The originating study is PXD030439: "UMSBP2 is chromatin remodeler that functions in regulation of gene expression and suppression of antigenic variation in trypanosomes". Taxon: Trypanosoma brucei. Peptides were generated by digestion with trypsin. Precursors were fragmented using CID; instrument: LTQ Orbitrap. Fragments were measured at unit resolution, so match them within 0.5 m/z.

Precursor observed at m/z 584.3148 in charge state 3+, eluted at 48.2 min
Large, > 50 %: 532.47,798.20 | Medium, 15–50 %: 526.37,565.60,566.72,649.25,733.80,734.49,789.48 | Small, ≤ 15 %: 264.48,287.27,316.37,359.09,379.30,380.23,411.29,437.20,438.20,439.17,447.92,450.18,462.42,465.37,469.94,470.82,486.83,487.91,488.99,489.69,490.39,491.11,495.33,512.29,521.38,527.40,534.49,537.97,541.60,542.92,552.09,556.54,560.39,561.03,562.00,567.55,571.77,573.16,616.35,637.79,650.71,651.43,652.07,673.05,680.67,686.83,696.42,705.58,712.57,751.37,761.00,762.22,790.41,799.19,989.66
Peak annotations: y3 379.30 | y4 450.18 | y5 521.38 | y6 649.25 | y7 762.22 | y14++ 733.80 | y15++ 798.20 | b11++ 552.09
Peptide: GVQGNDVIALLQAAFGR + a sodium ion in place of a proton (+21.982 Da) (site open) (prob. 90%)
Neutral mass: 1749.923 Da